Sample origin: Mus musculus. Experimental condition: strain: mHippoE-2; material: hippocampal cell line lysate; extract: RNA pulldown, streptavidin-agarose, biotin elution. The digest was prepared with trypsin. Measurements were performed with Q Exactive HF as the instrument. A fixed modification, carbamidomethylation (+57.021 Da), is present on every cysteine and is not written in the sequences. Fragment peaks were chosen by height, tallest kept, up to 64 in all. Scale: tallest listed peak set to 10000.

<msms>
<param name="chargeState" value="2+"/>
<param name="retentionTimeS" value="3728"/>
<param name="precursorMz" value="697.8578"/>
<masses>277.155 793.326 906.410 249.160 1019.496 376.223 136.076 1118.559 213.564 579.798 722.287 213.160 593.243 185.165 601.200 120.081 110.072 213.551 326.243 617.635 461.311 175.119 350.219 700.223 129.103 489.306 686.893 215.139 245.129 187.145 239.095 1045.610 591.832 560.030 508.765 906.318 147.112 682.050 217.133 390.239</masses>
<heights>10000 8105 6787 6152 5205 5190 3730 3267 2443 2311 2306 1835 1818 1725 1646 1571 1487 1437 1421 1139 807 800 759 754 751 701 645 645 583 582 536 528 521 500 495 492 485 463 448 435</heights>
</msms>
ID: YLVLIAESCGNR, high
PTMs: only the fixed ones; Elemental formula: C60H99N17O19S; Precursor mass error: -1.0 ppm; Bond coverage: 7 of 11; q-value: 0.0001; Observed mass: 1393.701 Da; Order taken from the database: Y1-L2, S8-N11
Peak labels: [(175.119, "y1"), (593.243, "y5"), (722.287, "y6"), (793.326, "y7"), (906.410, "y8"), (1019.496, "y9"), (1118.559, "y10"), (277.155, "b2"), (376.223, "b3"), (489.306, "b4"), (249.160, "a2"), (461.311, "a4"), (185.165, "internal LV-CO"), (213.160, "internal LV"), (326.243, "internal LVL"), (136.076, "imm Y")]